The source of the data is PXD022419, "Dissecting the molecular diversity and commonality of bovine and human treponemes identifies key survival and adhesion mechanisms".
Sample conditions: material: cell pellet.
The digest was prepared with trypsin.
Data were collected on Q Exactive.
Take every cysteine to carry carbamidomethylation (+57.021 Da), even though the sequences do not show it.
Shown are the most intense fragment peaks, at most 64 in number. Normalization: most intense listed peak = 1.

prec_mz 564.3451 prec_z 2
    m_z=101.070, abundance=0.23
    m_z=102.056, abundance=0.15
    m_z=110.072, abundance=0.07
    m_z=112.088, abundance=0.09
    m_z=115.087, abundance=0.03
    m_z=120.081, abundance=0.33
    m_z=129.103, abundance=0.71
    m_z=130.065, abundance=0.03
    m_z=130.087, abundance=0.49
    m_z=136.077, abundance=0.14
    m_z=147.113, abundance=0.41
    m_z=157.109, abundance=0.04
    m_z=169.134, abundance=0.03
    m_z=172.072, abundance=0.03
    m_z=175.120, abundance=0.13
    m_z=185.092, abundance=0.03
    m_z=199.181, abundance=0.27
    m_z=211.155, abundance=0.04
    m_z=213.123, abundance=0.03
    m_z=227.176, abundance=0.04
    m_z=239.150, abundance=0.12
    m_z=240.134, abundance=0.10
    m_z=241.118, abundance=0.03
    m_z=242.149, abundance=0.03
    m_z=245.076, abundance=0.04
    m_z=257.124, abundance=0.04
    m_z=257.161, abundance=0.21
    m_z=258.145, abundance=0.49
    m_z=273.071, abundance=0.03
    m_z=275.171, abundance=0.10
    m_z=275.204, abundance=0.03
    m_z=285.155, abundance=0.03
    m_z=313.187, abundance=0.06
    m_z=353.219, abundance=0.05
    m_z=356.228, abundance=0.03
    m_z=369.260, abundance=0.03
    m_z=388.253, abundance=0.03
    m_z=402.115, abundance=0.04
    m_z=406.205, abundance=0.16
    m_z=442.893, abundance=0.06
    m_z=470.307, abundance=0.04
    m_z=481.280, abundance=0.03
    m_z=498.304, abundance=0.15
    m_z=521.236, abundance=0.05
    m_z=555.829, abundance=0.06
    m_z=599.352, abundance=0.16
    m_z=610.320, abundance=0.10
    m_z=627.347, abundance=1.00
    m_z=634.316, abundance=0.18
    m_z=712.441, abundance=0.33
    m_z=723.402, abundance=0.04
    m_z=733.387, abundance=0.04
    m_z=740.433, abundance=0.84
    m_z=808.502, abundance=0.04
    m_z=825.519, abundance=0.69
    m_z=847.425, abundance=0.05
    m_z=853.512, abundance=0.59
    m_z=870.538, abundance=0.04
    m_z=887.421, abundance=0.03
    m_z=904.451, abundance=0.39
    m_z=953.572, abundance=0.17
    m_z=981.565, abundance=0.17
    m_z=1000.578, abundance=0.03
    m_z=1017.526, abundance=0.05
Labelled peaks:
y1 147.113
y2 275.171
y3 388.253
b3 369.260
b4 498.304
b5 627.347
b6 740.433
b7 853.512
b8 981.565
y1-H2O 129.103
y1-NH3 130.087
y2-H2O 257.161
y2-NH3 258.145
y8-H2O 953.572
b2-NH3 239.150
b4-NH3 481.280
b5-NH3 610.320
b6-NH3 723.402
a4 470.307
a5 599.352
a7 825.519
p-NH3 2+ 555.829
internal LL-CO 199.181
internal LL 227.176
internal LQ 242.149
imm(Q) 101.070
imm(E) 102.056
imm(R-NH3) 112.088
First choice: RVLEELLQK 0.99
Modifications: none
Precursor error: +4.1 ppm
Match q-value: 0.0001
Measured neutral mass: 1126.676 Da
Order not shown by the fragments: R1-L3